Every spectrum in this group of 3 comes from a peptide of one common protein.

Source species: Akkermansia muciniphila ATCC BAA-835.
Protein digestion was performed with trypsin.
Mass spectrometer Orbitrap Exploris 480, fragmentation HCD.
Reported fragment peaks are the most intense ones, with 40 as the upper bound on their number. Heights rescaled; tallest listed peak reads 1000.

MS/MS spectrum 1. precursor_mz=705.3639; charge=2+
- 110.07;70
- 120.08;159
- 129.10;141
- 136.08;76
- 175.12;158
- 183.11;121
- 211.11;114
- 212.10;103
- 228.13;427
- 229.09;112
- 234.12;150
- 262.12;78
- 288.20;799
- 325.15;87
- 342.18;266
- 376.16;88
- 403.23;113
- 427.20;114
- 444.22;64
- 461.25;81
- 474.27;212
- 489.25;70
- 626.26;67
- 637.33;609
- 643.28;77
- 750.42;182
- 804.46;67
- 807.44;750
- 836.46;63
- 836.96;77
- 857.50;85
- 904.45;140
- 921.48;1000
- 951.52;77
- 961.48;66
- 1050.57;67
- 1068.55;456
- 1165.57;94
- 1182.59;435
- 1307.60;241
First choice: LNNFNGLYADLR
Assignment confidence: almost certain
Fragment annotation: [(921.48, "y(8)"), (288.20, "y(2)"), (807.44, "y(7)"), (637.33, "y(5)"), (1068.55, "y(9)"), (1182.59, "y(10)"), (228.13, "b(2)"), (342.18, "b(3)"), (474.27, "y(4)"), (750.42, "y(6)"), (120.08, "imm F"), (175.12, "y(1)"), (234.12, "internal NF-CO"), (904.45, "y(8)-NH3"), (211.11, "b(2)-NH3"), (403.23, "y(3)"), (229.09, "internal NN"), (1165.57, "y(10)-NH3"), (376.16, "internal NNF"), (325.15, "b(3)-NH3"), (461.25, "a(4)"), (262.12, "internal NF"), (643.28, "b(6)-NH3"), (136.08, "imm Y"), (489.25, "b(4)")]

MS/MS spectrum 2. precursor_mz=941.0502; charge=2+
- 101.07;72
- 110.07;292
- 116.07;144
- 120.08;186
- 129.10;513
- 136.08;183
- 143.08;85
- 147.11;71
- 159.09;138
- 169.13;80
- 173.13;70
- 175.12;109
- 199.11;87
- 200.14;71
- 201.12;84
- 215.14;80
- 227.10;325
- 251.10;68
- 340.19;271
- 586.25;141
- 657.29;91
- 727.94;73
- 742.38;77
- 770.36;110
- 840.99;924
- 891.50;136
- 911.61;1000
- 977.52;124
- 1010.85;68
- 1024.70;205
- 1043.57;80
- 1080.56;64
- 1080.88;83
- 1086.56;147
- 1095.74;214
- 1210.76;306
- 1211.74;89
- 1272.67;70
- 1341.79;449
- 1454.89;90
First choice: VTPEIMDALPSLKLVVR
Assignment confidence: almost certain
Fragment annotation: [(911.61, "y(8)"), (840.99, "y(15)++"), (1341.79, "y(12)"), (227.10, "internal PE"), (1210.76, "y(11)"), (340.19, "internal PEI"), (1095.74, "y(10)"), (1024.70, "y(9)"), (891.50, "y(16)++"), (175.12, "y(1)"), (1454.89, "y(13)"), (199.11, "internal TP"), (201.12, "b(2)"), (727.94, "y(13)++"), (173.13, "a(2)")]

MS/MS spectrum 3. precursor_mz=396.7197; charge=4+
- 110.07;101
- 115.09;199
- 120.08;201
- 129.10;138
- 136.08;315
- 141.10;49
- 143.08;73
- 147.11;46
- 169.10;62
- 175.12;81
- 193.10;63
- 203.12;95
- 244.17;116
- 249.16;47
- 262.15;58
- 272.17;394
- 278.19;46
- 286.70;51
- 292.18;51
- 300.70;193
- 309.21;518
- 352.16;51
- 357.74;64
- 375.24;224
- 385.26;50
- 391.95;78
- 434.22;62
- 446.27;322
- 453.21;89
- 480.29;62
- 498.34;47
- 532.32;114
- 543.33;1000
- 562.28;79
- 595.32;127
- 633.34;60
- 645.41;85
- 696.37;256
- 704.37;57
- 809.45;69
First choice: AAGKNIGYLTDVHPK
Assignment confidence: almost certain
Fragment annotation: [(136.08, "imm Y"), (696.37, "y(6)"), (115.09, "a(2)"), (129.10, "y(1)-H2O"), (595.32, "y(5)"), (244.17, "y(2)"), (110.07, "imm H"), (453.21, "internal TDVH"), (143.08, "b(2)"), (809.45, "y(7)"), (480.29, "y(4)"), (352.16, "internal DVH"), (147.11, "y(1)")]
Likely interfering peptide: KKQLFPAISR, 3+, precursor 396.58. Ions: y(1) 175.12, y(2) 262.15, y(3) 375.24, b(3) 385.26, y(4) 446.27, b(4) 498.34, y(5) 543.33

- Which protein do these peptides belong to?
  D-3-phosphoglycerate dehydrogenase (Amuc_0705, B2UQ07).

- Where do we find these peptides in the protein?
  VTPEIMDALPSLKLVVR (53-69), AAGKNIGYLTDVHPK (244-258), LNNFNGLYADLR (437-448).

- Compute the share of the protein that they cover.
  Sequence coverage is 8% (44 of 523 residues).